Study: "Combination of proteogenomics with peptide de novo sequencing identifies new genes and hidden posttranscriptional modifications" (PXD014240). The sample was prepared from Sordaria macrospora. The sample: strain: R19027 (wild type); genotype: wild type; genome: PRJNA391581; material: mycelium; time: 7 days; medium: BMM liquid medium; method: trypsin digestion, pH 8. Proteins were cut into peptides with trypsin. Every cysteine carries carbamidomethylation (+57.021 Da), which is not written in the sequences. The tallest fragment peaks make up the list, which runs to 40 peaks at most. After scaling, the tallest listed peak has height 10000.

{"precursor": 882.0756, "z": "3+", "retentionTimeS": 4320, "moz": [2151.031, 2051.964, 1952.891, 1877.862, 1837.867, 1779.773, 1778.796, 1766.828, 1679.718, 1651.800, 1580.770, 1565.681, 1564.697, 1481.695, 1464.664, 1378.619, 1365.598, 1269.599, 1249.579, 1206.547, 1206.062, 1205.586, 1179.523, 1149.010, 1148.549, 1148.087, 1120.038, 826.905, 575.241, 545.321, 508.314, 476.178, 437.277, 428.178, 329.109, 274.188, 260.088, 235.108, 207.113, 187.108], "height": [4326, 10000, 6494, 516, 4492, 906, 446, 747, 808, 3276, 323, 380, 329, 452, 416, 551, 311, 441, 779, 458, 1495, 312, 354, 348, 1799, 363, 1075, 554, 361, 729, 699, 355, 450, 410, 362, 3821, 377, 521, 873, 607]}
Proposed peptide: FSDGSVVDADAVVWCTGFADRDVR (0.90)
Modified residues: only the fixed ones
Chemical formula: C114H170N32O39S
Theoretical neutral mass: 2643.2024 Da
Precursor mass error: +1.0 ppm
Bonds covered: 11 of 23
Source protein: Uncharacterized protein (SMACR_07351, A0A8S8ZNR5)
Protein positions: 529-552
Observed mass: 2643.205 Da
Order not shown by the fragments: F1-S2, D3-S5, V13-D20, R21-D22, V23-R24
Peak annotations: internal SV = 187.108, a2 = 207.113, b2 = 235.108, internal SDG = 260.088, y2 = 274.188, b5-H2O = 476.178, y4 = 545.321, b6-H2O = 575.241, y10-NH3 = 1179.523, y11-NH3 = 1365.598, y12-NH3 = 1464.664, y12 = 1481.695, y13 = 1580.770, y14 = 1651.800, y15 = 1766.828, y16 = 1837.867, y17 = 1952.891, y18 = 2051.964, y19 = 2151.031